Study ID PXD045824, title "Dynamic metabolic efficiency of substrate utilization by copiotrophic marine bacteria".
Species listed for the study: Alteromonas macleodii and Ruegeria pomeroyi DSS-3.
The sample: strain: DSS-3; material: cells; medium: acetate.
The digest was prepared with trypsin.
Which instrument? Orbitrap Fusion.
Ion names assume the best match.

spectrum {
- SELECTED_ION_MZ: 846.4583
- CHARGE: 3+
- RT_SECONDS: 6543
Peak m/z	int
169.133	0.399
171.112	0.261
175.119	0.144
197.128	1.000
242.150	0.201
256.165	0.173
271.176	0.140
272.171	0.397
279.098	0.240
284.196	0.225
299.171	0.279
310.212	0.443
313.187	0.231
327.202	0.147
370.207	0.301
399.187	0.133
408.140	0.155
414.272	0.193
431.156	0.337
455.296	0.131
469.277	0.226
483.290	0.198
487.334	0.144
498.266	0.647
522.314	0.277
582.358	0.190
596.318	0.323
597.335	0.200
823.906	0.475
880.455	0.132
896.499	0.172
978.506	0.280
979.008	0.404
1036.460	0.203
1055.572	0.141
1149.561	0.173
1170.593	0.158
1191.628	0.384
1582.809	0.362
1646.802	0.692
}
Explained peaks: y4 (487.334); y9 (1036.460); y10 +L (1149.561); y15 (1646.802); y15^2+ (823.906); y16^2+ +I (880.455); y18^2+ +PV (978.506); b2 +VA (171.112); b3 +I (284.196); b6 +AAG (483.290); b7 +V (582.358); y15-64 (1582.809); a6 (455.296); int(AIA) (256.165); int(AAGV) (299.171); int(PVI) (310.212); int(IAAG) (313.187); int(AIAA) (327.202); int(PATE) (399.187); y18^2+ isotope (979.008)
Match: VAIAAGVPVIPATEVLGDDM[Oxidation]DAIRK 0.90
Formula: C111H189N29O36S
Monoisotopic mass: 2536.3571 Da
Precursor error: -1.6 ppm
Explained intensity: 47%
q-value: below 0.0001
From protein: Pyruvate carboxylase (pyc, Q5LU87)
Position in protein: 125-149
Taxon: Ruegeria pomeroyi
Residues the ladder does not order: V1-A2, A4-G6, P8-V9, P11-V15, G17-D21, A22-K25